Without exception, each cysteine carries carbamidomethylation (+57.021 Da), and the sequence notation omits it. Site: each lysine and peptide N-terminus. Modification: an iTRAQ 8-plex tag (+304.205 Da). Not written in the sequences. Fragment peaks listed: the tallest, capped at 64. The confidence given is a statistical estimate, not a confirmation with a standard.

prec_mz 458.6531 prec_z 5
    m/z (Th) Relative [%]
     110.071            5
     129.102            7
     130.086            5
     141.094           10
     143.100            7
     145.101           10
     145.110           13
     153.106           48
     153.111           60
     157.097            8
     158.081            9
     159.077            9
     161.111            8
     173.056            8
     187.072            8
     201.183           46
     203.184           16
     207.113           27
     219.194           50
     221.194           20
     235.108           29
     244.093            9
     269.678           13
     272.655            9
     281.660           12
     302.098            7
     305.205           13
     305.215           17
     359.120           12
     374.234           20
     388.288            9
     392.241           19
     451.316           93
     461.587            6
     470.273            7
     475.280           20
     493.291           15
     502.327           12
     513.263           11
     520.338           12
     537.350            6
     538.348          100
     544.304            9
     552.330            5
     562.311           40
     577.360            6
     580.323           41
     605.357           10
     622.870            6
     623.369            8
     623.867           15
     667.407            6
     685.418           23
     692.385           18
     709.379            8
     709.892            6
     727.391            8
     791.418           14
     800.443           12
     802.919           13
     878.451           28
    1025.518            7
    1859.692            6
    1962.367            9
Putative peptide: STSFSKGDADFSK
Probability: 99%
Monoisotopic mass: 2288.2417 Da; Intensity explained: 56%; Bonds covered: 10 of 12; Measured neutral mass: 2288.229 Da; Order taken from the database: S5-K6, G7-D8
Peaks accounted for: 538.348 [y2]; 451.316 [y1]; 580.323 [b3]; 562.311 [b3-H2O]; 235.108 [internal SF]; 207.113 [internal SF-CO]; 685.418 [y3]; 475.280 [b2-H2O]; 392.241 [b1]; 692.385 [internal SKGD]; 305.215 [whole tag]; 623.867 [b6(2+)]; 493.291 [b2]; 802.919 [b10(2+)]; 269.678 [y2(2+)]; 359.120 [internal GDAD]; 520.338 [y2-H2O]; 800.443 [y4]; 513.263 [y7-H2O(2+)]; 605.357 [internal KGD]; 159.077 [internal DA-CO]; 244.093 [internal GDA]; 727.391 [b4]; 173.056 [internal GD]; 709.379 [b4-H2O]; 187.072 [internal DA]; 1025.518 [y7-H2O]; 302.098 [internal DAD]; 577.360 [internal SKG]; 709.892 [b8(2+)]; 667.407 [y3-H2O]; 552.330 [a3]

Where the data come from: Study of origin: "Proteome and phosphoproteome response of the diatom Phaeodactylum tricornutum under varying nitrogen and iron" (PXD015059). Biological source: Phaeodactylum tricornutum. Recorded for this sample: material: cells; fraction: fraction 3. Mass spectrometer: LTQ Orbitrap Velos.